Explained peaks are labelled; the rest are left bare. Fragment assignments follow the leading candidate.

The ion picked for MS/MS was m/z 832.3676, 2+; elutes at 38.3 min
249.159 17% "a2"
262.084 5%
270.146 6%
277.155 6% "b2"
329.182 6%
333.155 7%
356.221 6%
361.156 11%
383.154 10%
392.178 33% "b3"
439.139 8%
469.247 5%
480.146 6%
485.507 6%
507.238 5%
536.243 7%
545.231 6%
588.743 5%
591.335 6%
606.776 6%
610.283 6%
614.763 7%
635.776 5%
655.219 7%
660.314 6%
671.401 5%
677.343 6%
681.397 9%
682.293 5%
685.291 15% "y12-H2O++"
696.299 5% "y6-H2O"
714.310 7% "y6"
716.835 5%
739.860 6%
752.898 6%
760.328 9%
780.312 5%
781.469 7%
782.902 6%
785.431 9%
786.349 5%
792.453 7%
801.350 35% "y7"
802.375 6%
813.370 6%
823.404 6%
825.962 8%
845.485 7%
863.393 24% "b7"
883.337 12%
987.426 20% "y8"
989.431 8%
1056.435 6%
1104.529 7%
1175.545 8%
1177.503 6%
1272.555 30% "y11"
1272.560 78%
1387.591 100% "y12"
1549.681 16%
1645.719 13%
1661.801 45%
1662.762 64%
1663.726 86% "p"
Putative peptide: LYDPSTWSMSDYAK
Certainty: fairly high, 90%
Modified residues: none
Chemical formula: C75H106N16O25S
Precursor mass error: -1.8 ppm
Intensity explained: 42%
Organism: Caulobacter vibrioides
Residues whose order the peaks leave open: L1-Y2, P4-T6, M9-K14

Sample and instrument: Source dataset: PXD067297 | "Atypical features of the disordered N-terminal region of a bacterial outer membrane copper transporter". Derived from Caulobacter vibrioides NA1000. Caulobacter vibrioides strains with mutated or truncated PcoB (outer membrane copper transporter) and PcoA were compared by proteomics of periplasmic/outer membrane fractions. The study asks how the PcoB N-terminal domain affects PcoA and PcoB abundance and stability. Sample details: strain: NA1000; medium: PYE. Enzymatic digestion was performed using trypsin. MS used: timsTOF Pro.